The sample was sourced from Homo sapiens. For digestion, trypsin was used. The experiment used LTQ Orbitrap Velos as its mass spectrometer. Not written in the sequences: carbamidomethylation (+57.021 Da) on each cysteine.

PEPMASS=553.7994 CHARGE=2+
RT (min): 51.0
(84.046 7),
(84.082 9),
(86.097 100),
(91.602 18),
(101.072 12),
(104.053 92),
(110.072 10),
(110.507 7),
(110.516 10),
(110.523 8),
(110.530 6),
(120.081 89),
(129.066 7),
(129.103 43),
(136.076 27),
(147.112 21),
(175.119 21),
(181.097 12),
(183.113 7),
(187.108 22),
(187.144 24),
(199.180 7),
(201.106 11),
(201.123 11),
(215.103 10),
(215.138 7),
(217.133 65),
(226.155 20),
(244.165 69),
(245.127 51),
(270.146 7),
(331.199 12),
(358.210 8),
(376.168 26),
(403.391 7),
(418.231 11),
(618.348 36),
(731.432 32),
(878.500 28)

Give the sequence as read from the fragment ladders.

Given a precursor m/z of 553.7994 and a charge of 2+, the neutral mass equals 1105.584 Da.

The y-ion series, read from the C-terminus, with a start of 19.018 (water plus a proton):
y1 147.112: +128.094 = K
y2 244.165: +97.053 = P
y3 331.199: +87.034 = S
y4 418.231: +87.032 = S
y6 618.348: +200.117 = a gap consistent with L/I + S, or T + V
y7 731.432: +113.084 = L/I
y8 878.500: +147.068 = F
Remainder from the last y ion to MH+: 228.09 = a gap consistent with D + L/I, or E + V, or M + P, or N + N

Result: [228.09 Da]FL[200.117 Da]SSPK, incomplete where a mass is shown. Read L as L or I.

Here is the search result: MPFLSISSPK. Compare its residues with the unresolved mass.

228.09 = MP (calculated 228.093)
200.117 = SI (calculated 200.116)
Its calculated mass is 1105.584 Da, and the precursor gives 1105.584.

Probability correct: 0.99
Assigned peaks: immonium K-NH3 84.082, immonium L/I 86.097, immonium M 104.053, immonium F 120.081, y1-H2O 129.103, y1 147.112, int LS-H2O 183.113, a2 201.106, int LS 201.123, int PF-CO 217.133, y2-H2O 226.155, y2 244.165, int PF 245.127, y3 331.199, b3 376.168, y4 418.231, y6 618.348, y7 731.432, y8 878.500